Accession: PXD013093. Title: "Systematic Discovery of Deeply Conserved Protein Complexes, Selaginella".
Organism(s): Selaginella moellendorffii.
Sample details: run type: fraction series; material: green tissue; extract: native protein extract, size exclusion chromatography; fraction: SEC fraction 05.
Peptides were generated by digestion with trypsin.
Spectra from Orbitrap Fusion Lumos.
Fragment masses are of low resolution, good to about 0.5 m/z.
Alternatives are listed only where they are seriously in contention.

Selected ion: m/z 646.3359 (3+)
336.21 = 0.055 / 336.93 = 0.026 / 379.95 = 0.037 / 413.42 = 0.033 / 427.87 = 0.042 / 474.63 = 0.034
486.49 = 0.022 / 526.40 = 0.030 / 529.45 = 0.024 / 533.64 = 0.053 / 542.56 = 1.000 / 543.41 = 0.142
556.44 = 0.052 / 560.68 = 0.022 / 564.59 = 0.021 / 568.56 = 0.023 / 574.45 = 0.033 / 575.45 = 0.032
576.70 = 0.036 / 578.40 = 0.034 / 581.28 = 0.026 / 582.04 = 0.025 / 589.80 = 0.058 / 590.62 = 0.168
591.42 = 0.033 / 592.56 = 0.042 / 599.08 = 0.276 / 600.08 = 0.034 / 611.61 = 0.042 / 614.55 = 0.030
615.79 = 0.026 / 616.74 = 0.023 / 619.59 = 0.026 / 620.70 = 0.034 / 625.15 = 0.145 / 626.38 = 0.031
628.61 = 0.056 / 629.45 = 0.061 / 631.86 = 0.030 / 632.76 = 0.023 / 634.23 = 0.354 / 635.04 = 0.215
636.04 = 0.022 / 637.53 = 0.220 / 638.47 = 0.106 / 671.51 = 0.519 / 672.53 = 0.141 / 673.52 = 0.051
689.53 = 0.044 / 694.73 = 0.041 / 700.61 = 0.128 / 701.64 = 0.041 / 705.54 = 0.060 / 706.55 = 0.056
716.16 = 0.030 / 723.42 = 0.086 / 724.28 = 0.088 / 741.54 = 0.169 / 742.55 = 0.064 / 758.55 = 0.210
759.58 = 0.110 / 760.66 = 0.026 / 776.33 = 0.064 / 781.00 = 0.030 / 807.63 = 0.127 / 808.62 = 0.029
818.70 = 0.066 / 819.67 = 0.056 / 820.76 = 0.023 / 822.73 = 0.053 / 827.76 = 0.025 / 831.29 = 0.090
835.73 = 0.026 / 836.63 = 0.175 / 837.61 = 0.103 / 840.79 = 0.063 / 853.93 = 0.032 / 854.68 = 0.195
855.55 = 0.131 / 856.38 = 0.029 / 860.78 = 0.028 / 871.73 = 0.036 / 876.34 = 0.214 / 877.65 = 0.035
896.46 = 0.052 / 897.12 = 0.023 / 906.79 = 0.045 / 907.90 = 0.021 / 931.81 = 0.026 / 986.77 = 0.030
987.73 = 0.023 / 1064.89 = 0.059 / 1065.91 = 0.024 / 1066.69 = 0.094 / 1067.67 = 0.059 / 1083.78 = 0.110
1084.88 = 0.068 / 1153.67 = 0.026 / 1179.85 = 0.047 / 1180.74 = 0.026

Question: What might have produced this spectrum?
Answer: FETLSYLPDLSPDQIAK (0.99)

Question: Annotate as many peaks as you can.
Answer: 574.45 = y(5), 671.51 = y(6), 758.55 = y(7), 871.73 = y(8), 986.77 = y(9), 1083.78 = y(10), 542.56 = y(10)++, 599.08 = y(11)++, 724.28 = y(13)++, 831.29 = y(15)++, 578.40 = b(5), 741.54 = b(6), 854.68 = b(7), 1066.69 = b(9), 590.62 = b(10)++, 634.23 = b(11)++, 556.44 = y(5)-H2O, 723.42 = b(6)-H2O, 836.63 = b(7)-H2O, 625.15 = b(11)-H2O++, 672.53 = y(6) isotope, 742.55 = b(6) isotope, 759.58 = y(7) isotope, 837.61 = b(7)-H2O isotope, 855.55 = b(7) isotope, 987.73 = y(9) isotope, 1067.67 = b(9) isotope, 1084.88 = y(10) isotope

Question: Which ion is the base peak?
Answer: m/z 542.56 is labelled y(10)++, which refers to the last 10 residues (PDLSPDQIAK), charge 2+.

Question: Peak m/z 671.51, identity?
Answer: The m/z 671.51 peak is y(6), meaning the last 6 residues (PDQIAK), charge 1+.

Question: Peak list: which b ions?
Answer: b5, b6, b7, b9, b10 and b11.

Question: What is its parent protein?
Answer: Ribulose bisphosphate carboxylase small subunit, chloroplastic (RBCS, D8RKP5), residues 70 to 86.